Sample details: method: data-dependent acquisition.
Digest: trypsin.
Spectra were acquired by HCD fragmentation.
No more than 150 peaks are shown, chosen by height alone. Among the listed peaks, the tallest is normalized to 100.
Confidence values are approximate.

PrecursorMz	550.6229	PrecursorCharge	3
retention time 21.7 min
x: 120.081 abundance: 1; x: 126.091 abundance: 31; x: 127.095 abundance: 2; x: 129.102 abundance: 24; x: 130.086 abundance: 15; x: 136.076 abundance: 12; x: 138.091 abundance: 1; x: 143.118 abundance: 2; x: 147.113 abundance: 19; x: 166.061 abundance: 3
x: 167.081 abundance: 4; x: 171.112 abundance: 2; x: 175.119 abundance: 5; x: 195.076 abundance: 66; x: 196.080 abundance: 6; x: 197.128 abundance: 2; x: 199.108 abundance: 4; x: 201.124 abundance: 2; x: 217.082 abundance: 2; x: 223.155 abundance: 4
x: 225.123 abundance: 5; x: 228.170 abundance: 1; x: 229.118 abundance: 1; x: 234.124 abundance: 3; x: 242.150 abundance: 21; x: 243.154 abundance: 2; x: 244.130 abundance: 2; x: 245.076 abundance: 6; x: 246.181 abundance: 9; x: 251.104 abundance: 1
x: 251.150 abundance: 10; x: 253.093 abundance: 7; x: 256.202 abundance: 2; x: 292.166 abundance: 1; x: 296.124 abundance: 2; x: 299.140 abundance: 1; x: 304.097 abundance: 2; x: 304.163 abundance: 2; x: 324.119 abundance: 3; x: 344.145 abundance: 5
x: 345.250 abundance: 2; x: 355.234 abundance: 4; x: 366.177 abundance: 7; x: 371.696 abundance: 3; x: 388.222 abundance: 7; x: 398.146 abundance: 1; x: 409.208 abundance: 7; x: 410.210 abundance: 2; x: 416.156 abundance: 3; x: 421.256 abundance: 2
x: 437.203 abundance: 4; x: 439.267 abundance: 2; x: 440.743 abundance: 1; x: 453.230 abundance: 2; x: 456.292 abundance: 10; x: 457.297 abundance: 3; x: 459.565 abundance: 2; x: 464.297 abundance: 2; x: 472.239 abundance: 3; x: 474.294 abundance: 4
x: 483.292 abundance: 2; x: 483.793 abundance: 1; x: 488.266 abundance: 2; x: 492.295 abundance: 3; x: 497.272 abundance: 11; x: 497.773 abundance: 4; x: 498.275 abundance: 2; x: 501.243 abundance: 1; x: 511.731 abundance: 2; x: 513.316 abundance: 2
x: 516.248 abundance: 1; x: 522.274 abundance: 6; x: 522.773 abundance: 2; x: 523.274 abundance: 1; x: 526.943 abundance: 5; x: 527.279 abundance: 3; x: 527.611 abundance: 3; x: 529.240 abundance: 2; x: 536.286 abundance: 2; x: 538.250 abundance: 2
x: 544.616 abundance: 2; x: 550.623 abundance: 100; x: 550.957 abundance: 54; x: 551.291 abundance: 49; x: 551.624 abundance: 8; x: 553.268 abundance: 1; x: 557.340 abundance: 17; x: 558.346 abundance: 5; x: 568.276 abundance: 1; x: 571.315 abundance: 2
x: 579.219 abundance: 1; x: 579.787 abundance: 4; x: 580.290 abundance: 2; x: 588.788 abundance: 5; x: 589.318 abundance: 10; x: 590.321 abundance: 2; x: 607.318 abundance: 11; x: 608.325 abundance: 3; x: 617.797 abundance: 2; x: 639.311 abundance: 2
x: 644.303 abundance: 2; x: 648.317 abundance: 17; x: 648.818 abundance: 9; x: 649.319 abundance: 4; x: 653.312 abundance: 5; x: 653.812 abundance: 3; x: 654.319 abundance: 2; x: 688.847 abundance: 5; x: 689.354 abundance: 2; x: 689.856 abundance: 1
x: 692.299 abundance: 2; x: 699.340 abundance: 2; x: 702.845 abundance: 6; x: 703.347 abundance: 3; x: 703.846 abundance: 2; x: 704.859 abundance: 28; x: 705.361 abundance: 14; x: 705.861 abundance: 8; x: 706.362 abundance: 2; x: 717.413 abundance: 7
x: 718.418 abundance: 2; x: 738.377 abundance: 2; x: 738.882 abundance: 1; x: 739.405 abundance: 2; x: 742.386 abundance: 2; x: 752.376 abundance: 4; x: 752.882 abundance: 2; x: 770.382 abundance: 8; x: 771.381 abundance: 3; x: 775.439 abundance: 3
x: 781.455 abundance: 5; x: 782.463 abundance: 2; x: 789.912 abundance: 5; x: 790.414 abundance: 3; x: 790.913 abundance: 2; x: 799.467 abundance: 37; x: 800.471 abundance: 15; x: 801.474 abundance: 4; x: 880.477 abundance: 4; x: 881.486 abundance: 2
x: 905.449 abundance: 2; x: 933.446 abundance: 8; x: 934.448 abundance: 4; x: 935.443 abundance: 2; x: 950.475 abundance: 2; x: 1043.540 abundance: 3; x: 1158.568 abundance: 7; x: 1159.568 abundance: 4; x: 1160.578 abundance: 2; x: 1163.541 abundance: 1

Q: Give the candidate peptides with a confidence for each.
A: (ac)-AKLHDYYKDEVVK
Assignment confidence: 0.85
Close rivals: AK(ac)LHDYYKDEVVK 0.15

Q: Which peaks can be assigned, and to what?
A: y1 147.113; y2 246.181; y3 345.250; y4 474.294; y5 589.318; y6 717.413; y7 880.477; y7(2+) 440.743; y8 1043.540; y8(2+) 522.274; y9 1158.568; y9(2+) 579.787; y10(2+) 648.317; y11(2+) 704.859; b2 242.150; b3 355.234; b4 492.295; b5 607.318; b5(2+) 304.163; b6 770.382; b7 933.446; b9(2+) 588.788; b10(2+) 653.312; b11(2+) 702.845; b12(2+) 752.376; y1-H2O 129.102; y1-NH3 130.086; y2-H2O 228.170; y10-H2O(2+) 639.311; b2-NH3 225.123; b10-H2O(2+) 644.303; a4 464.297; a6 742.386; a7 905.449; prec-H2O(3+) 544.616; prec(3+) 550.623; internal-DEV 344.145; internal-LHD 366.177; internal-HDY 416.156; internal-KDEV 472.239; internal-LHDY 529.240; internal-HDYY 579.219; Y immonium 136.076; b2 M+1 243.154; y8(2+) M+1 522.773; y8(2+) M+2 523.274; prec(3+) M+1 550.957; prec(3+) M+2 551.291; prec(3+) M+3 551.624; y9(2+) M+1 580.290; y5 M+1 590.321; b5 M+1 608.325; y10(2+) M+1 648.818; y10(2+) M+2 649.319; b10(2+) M+1 653.812; b10(2+) M+2 654.319; b11(2+) M+1 703.347; b11(2+) M+2 703.846; y11(2+) M+1 705.361; y11(2+) M+2 705.861; y11(2+) M+3 706.362; y6 M+1 718.418; b12(2+) M+1 752.882; b6 M+1 771.381; y7 M+1 881.486; b7 M+1 934.448; b7 M+2 935.443; y9 M+1 1159.568; y9 M+2 1160.578

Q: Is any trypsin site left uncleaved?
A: 2 in total, after K2 and K8.